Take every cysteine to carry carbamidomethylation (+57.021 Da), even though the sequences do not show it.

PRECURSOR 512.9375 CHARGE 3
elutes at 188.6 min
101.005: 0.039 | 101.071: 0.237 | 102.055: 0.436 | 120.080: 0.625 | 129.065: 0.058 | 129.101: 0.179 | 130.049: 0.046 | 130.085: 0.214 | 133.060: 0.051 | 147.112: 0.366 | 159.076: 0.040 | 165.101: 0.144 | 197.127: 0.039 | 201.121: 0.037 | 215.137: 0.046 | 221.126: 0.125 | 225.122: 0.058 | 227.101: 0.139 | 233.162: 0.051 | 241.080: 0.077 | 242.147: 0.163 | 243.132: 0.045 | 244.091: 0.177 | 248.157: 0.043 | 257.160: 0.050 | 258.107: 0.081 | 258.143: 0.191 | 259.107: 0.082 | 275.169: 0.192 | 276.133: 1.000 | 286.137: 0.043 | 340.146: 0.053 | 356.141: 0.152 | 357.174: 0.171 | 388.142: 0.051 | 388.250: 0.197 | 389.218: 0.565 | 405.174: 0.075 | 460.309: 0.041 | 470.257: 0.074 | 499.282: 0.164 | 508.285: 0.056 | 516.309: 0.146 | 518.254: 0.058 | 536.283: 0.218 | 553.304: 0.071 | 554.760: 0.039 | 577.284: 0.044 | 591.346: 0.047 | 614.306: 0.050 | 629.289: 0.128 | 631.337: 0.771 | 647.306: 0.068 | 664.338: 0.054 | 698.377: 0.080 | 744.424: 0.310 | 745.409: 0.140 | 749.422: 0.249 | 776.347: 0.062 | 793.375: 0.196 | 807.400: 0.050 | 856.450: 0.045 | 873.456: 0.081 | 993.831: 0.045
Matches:
1. FQIFQELDQLQK, probability 99%
Calculated monoisotopic mass: 1535.7984 Da
Source protein: Kinesin-like protein KIF16B (KIF16B, Q96L93)
Taxon: Homo sapiens
Precursor neutral mass: 1535.791 Da
Stretches of unproven order: F1-Q2
Marked peaks: 101.071: Imm-Q; 102.055: Imm-E; 120.080: Imm-F; 129.101: y1-H2O; 130.085: y1-NH3; 147.112: y1; 215.137: int. EL-CO; 225.122: int. EL-H2O; 242.147: int. QI; 243.132: int. EL; 244.091: int. DQ; 257.160: y2-H2O; 258.107: int. QE; 258.143: y2-NH3; 259.107: b2-NH3; 275.169: y2; 276.133: b2; 357.174: int. LDQ; 388.250: y3; 389.218: b3; 405.174: int. FQE; 470.257: int. LDQL; 499.282: y4-NH3; 508.285: a4; 516.309: y4; 518.254: int. IFQE; 536.283: b4; 614.306: y5-NH3; 631.337: y5; 647.306: b5-NH3; 664.338: b5; 744.424: y6; 776.347: b6-NH3; 793.375: b6; 856.450: y7-NH3; 873.456: y7

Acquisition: The origin of the sample is Homo sapiens. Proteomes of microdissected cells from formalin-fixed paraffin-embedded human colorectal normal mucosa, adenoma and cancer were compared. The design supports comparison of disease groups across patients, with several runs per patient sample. Sample conditions: material: colorectal tissue, microdissected cells (FFPE); clinical group: adenoma. enzyme=trypsin. For these spectra the fragmentation method was HCD.